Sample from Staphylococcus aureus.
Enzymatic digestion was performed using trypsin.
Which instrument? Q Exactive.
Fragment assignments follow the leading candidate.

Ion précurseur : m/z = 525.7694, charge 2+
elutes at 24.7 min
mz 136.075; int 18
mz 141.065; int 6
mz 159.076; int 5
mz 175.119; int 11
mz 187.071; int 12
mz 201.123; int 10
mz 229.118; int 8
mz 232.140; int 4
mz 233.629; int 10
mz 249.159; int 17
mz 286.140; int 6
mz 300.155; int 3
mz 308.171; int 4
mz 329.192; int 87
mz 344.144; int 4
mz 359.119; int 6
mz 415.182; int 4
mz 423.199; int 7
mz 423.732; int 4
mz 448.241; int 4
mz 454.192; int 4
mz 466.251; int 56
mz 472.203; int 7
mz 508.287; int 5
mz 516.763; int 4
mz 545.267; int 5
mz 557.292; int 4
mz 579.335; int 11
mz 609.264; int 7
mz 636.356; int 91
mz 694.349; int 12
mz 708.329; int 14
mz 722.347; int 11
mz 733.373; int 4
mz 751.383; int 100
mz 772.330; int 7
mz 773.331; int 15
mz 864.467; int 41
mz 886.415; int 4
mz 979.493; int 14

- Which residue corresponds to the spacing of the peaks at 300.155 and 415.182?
  The observed gap, 115.027, agrees with the residue mass of aspartate (D), 115.027.

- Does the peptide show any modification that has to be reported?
  No, none.

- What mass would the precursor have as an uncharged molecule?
  (m/z − 1.00728) × 2 = 1049.524 Da.

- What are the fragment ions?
  y1 +R	175.119
y2 +G	232.140
y3 +P	329.192
y4 +H	466.251
y5 +L	579.335
y6 +G	636.356
y7 +D	751.383
y8 +I	864.467
y9 +D	979.493
b2 +AD	187.071
b3 +I	300.155
b4 +D	415.182
b5 +G	472.203
b7 +LH	722.347
y4-H2O	448.241
y7-H2O	733.373
y8-H2O++	423.732
b5-H2O	454.192
a2	159.076
a7	694.349
p-H2O++	516.763
int. DI-CO	201.123
int. DI	229.118
int. IDG	286.140
int. GLH	308.171
int. DID	344.144
int. DGLH	423.199

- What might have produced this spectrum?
  ADIDGLHPGR
Confidence: very strong

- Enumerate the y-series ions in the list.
  y1, y2, y3, y4, y5, y6, y7, y8 and y9.

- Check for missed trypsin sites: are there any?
  No missed cleavages.

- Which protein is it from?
  Phenylalanine--tRNA ligase beta subunit (pheT, Q9AGR3), residues 645 to 654 (other genes whose proteins hold it: 4).